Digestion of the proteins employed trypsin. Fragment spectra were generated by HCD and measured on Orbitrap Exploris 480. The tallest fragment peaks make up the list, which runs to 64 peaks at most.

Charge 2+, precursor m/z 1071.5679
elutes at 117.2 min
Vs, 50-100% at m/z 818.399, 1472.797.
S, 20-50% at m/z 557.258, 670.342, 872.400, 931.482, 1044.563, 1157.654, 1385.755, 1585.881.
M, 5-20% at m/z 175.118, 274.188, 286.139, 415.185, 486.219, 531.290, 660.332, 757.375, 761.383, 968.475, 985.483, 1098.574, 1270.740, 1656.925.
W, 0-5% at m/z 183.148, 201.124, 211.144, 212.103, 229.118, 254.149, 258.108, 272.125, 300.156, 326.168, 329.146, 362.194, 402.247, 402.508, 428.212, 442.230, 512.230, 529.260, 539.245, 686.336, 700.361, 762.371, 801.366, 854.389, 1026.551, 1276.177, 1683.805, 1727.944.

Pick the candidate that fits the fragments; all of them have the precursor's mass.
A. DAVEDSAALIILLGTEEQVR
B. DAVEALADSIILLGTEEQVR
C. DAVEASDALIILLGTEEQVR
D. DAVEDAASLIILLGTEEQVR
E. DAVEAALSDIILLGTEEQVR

Select E (DAVEAALSDIILLGTEEQVR). Series b and y, matched ions: 17 for A, 21 for B, 19 for C, 17 for D and 25 for E.

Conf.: 0.99
Identified fragments:
| m/z | ion |
|---|---|
| 818.399 | y7 |
| 1472.797 | y13 |
| 1044.563 | y9 |
| 557.258 | b6 |
| 931.482 | y8 |
| 1157.654 | y10 |
| 670.342 | b7 |
| 1585.881 | y14 |
| 1385.755 | y12 |
| 872.400 | b9 |
| 486.219 | b5 |
| 1270.740 | y11 |
| 761.383 | y6 |
| 175.118 | y1 |
| 1656.925 | y15 |
| 985.483 | b10 |
| 1098.574 | b11 |
| 757.375 | b8 |
| 286.139 | b3 |
| 531.290 | y4 |
| 415.185 | b4 |
| 660.332 | y5 |
| 274.188 | y2 |
| 854.389 | b9-H2O |
| 1727.944 | y16 |
| 402.247 | y3 |
| 300.156 | internal AVE |
| 201.124 | internal LS |
| 539.245 | b6-H2O |
| 1026.551 | y9-H2O |
| 801.366 | y7-NH3 |
| 258.108 | internal EQ |
| 529.260 | a6 |
| 229.118 | internal VE |
| 272.125 | internal EAA |